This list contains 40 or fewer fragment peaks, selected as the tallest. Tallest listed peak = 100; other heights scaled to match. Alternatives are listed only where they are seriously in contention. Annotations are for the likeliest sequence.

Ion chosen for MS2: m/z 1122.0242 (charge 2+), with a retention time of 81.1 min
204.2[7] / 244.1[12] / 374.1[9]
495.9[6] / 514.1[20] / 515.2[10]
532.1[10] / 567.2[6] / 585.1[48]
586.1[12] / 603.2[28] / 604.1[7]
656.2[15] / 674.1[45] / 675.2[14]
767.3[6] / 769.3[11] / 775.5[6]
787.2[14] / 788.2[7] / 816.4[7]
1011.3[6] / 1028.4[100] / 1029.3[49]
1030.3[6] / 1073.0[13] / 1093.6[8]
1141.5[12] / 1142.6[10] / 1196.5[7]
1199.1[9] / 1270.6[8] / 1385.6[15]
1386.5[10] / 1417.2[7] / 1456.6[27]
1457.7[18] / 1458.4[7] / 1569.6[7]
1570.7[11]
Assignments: 1028.4 y9, 1029.3 y9 isotope, 585.1 b6-H2O, 674.1 b7 or y6, 603.2 b6, 1456.6 y13, 514.1 b5-H2O, 1457.7 y13 isotope, 1385.6 y12, 656.2 b7-H2O, 787.2 b8, 586.1 b6-H2O isotope, 1141.5 y10, 244.1 y2-H2O, 769.3 b8-H2O, 532.1 b5, 1386.5 y12 isotope, 1142.6 y10 isotope, 374.1 b3, 1270.6 y11, 604.1 b6 isotope, 788.2 b8 isotope, 1011.3 y9-NH3
Matches: {"(+42.01)-SEDGTAAIADEIPEQQNAVSR": "99%"}
Modifications: acetylation on the N-terminus | Precursor error: -0.5 ppm | Share of listed intensity explained: 78% | Bonds covered: 8 of 20 | Source protein: Perilipin (plin3.S, Q6DE12) | Residues: 2-22 | Residues whose order the peaks leave open: S1-D3, G4-T5, A7-I8, P13-R21

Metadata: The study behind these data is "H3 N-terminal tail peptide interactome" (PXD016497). Sample source (organism): Xenopus laevis. Sample conditions: material: egg extract; extract: biotinylated H3.3 N-terminal tail peptide pull-down, streptavidin beads. enzyme=trypsin. These are HCD spectra acquired on Orbitrap Fusion. Fragment m/z values are accurate only to about 0.5.